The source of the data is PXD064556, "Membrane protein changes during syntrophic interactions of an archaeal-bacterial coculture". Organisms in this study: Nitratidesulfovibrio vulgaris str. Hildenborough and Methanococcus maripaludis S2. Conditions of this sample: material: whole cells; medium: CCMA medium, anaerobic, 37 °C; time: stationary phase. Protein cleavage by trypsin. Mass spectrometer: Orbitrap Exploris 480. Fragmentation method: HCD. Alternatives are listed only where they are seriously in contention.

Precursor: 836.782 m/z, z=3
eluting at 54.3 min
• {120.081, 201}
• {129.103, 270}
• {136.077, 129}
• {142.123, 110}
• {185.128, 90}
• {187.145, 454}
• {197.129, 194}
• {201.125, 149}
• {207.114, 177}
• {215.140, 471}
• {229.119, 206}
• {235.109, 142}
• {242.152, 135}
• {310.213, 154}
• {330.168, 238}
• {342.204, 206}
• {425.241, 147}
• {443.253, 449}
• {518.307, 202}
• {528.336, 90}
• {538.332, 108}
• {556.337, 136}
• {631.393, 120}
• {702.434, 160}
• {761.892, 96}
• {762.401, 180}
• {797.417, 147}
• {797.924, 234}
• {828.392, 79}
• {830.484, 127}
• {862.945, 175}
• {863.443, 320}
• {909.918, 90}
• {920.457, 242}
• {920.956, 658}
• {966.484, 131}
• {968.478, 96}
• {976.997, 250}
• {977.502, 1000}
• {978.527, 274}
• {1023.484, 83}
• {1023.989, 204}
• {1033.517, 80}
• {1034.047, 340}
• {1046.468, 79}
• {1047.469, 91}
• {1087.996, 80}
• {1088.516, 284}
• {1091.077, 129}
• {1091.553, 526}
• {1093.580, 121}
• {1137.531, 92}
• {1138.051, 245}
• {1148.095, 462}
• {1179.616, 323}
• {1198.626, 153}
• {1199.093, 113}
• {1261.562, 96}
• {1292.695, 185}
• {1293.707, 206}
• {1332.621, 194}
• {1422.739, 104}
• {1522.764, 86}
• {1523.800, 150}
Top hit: LTLDILDMATELSDFQALTNRK
P(correct): 99%
Calculated mass: 2507.2941 Da; Source protein: PAS domain-containing protein (DVU_1182, Q72CV1); Measured neutral mass: 2507.324 Da; Residues whose order the peaks leave open: L1-T2, L3-D4, T10-E11, S13-F15, T19-K22
Marked peaks:
518.307 y4
631.393 y5
702.434 y6
830.484 y7
1179.616 y10
1292.695 y11
1522.764 y13
761.892 y13²⁺
797.417 y14²⁺
862.945 y15²⁺
920.457 y16²⁺
976.997 y17²⁺
1033.517 y18²⁺
215.140 b2
443.253 b4
556.337 b5
129.103 y1-H2O
968.478 y17-NH3²⁺
197.129 b2-H2O
310.213 b3-H2O
425.241 b4-H2O
538.332 b5-H2O
1198.626 b11-H2O
187.145 a2
330.168 internal TLD
342.204 internal LDI
120.081 imm F
797.924 y14²⁺ M+1
863.443 y15²⁺ M+1
1293.707 y11 M+1